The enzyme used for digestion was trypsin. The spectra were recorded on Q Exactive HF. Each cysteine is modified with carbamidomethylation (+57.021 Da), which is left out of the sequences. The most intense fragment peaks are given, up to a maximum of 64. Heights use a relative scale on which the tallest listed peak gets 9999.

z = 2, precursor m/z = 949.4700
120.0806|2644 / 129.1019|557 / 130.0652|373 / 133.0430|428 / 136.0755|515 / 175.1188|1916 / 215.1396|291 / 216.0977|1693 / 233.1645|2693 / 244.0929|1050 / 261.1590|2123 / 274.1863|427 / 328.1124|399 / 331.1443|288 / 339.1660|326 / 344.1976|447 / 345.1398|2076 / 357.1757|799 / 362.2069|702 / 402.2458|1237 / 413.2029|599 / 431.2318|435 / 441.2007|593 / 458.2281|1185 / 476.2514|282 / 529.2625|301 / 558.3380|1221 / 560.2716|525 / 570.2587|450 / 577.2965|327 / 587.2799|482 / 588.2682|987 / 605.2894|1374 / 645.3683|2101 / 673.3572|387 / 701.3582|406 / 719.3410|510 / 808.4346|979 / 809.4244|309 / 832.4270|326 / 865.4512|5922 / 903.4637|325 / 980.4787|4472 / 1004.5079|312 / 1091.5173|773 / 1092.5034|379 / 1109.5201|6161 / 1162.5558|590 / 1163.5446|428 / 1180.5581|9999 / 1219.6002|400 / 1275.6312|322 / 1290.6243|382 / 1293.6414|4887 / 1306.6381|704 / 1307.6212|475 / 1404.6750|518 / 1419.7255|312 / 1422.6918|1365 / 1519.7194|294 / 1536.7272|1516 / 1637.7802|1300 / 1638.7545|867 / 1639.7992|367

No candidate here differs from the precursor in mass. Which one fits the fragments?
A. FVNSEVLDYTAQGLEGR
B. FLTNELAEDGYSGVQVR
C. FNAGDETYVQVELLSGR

(B)
Totals of matched b and y ions: 2 for A, 18 for B and 1 for C.

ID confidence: 99%
Assigned peaks: 1180.56 = y11; 1109.52 = y10; 865.45 = y8; 1293.64 = y12; 980.48 = y9; 233.16 = a2; 120.08 = imm(F); 261.16 = b2; 645.37 = y6; 345.14 = internal-TNE; 175.12 = y1; 216.10 = internal-TN; 1536.73 = y14; 605.29 = b5; 1422.69 = y13; 1637.78 = y15; 402.25 = y3; 558.34 = y5; 244.09 = internal-NE; 588.27 = b5-NH3; 808.43 = y7; 357.18 = internal-NEL; 1091.52 = y10-H2O; 362.21 = b3; 1162.56 = y11-H2O; 1404.68 = y13-H2O; 136.08 = imm(Y); 587.28 = b5-H2O; 344.20 = b3-H2O; 274.19 = y2; 1092.50 = y10-NH3; 577.30 = a5; 339.17 = internal-NEL-H2O; 1275.63 = y12-H2O; 215.14 = internal-LT; 476.25 = b4